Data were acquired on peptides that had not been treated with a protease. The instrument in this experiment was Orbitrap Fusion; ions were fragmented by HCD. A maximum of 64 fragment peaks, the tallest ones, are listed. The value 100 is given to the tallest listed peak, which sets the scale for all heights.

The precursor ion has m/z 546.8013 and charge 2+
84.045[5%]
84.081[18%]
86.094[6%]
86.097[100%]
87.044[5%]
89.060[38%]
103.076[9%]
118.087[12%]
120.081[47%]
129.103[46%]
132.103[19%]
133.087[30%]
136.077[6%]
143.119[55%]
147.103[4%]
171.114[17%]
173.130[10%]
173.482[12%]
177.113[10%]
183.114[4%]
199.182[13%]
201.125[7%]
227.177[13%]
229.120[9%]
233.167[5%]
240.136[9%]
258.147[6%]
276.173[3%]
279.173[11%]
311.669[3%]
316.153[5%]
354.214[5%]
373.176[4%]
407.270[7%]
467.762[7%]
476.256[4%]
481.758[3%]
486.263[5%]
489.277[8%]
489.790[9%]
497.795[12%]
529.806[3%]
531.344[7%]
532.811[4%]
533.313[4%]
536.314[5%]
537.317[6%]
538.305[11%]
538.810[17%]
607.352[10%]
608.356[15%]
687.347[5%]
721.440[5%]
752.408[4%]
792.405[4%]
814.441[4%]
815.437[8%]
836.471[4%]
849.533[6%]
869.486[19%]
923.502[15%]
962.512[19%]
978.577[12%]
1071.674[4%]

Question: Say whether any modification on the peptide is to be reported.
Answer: The answer is no.

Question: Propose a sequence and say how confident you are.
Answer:
* GLSDIAEKFL | almost certain, 99%

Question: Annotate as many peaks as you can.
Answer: 132.103 y(1), 279.173 y(2), 407.270 y(3), 536.314 y(4), 607.352 y(5), 171.114 b(2), 258.147 b(3), 373.176 b(4), 486.263 b(5), 814.441 b(8), 240.136 b(3)-H2O, 143.119 a(2), 316.153 internal LSD, 476.256 internal AEKF, 84.045 imm(E-H2O), 84.081 imm(K-NH3), 86.097 imm(L/I), 120.081 imm(F)